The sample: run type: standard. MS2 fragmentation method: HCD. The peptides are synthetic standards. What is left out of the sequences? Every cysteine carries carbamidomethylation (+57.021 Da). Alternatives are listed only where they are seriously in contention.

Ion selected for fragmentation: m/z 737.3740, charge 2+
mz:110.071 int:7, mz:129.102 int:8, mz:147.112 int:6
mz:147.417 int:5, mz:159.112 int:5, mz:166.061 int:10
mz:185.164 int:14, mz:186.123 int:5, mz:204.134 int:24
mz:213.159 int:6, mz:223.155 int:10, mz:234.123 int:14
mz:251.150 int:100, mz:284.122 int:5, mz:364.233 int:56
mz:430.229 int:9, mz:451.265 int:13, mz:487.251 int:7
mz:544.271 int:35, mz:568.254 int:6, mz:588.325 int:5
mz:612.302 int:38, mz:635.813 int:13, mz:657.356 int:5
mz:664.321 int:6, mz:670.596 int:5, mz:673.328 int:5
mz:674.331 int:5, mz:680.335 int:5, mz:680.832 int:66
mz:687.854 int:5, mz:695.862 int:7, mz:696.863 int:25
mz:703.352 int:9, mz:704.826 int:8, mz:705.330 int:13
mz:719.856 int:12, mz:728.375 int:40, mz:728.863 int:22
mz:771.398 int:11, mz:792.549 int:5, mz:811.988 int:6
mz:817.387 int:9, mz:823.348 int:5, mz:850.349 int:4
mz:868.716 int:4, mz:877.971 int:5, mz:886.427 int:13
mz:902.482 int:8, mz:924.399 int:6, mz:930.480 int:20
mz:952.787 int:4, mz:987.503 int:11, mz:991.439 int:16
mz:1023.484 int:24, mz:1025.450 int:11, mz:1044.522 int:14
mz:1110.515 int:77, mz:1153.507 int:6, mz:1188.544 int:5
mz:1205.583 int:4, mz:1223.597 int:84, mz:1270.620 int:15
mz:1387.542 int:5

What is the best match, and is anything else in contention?
- LHISHDNIGGPEGK	99%

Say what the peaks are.
  251.150 b2
  1223.597 y12
  1110.515 y11
  680.832 y13^2
  364.233 b3
  728.375 prec-H2O^2
  612.302 y12^2
  544.271 y6
  1023.484 y10
  204.134 y2
  728.863 prec-NH3^2
  930.480 b8
  1270.620 b12
  1044.522 b10
  451.265 b4
  886.427 y9
  635.813 b12^2
  771.398 y8
  987.503 b9
  223.155 a2
  817.387 b7
  430.229 y4
  703.352 b6
  129.102 y1-H2O
  902.482 a8
  110.071 immonium H
  487.251 y5
  147.112 y1
  664.321 b13^2
  284.122 int GPE
  186.123 y2-H2O
  657.356 y7
  588.325 b5
  1205.583 y12-H2O

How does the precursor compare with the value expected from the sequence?
Error in ppm: -2.5 (calculated m/z 737.3759).

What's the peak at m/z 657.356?
The peak at m/z 657.356 is assigned to y7, which represents the last 7 residues (IGGPEGK), charge 1+.

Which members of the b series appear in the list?
b2, b3, b4, b5, b6, b7, b8, b9, b10, b12 and b13.